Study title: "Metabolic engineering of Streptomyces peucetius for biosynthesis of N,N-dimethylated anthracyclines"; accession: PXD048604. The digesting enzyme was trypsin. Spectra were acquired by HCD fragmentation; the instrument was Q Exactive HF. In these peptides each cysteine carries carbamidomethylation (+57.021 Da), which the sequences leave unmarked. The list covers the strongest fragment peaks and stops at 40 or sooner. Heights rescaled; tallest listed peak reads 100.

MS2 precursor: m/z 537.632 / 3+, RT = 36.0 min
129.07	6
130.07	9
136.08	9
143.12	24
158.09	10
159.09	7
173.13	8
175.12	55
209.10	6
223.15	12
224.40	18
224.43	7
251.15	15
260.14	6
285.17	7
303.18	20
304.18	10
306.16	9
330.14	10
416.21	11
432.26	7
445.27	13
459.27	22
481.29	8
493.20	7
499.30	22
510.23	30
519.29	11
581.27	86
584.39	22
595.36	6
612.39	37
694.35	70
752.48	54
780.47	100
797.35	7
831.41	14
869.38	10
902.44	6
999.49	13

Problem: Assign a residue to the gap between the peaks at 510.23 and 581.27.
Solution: The gap comes to 71.04. The residue that fits is alanine (A), residue mass 71.04.

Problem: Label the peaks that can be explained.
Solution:
y1 +R	175.12
y4 +YGD	510.23
y5 +A	581.27
y6 +L	694.35
y7 +H	831.41
y7++	416.21
y9 +PA	999.49
b2 +RQ	285.17
b4 +LT	499.30
b5 +I	612.39
b7 +PA	780.47
b8++ +H	459.27
y1-NH3	158.09
y3-NH3	330.14
y4-NH3	493.20
b4-H2O	481.29
b5-NH3	595.36
a5	584.39
a7	752.48
int AH	209.10
int HL-CO	223.15
int HL	251.15
int PAH	306.16
immonium Y	136.08

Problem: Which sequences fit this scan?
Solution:
* RQLTIPAHLAYGDR (almost certain)

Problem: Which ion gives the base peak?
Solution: Peak at m/z 780.47, assigned b7: the first 7 residues (RQLTIPA), charge 1+.

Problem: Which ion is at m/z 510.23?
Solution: That's y4 at m/z 510.23, in other words the last 4 residues (YGDR), charge 1+.

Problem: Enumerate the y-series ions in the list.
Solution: y1, y4, y5, y6, y7 and y9.

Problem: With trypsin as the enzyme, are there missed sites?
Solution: 1, on the C-terminal side of R1.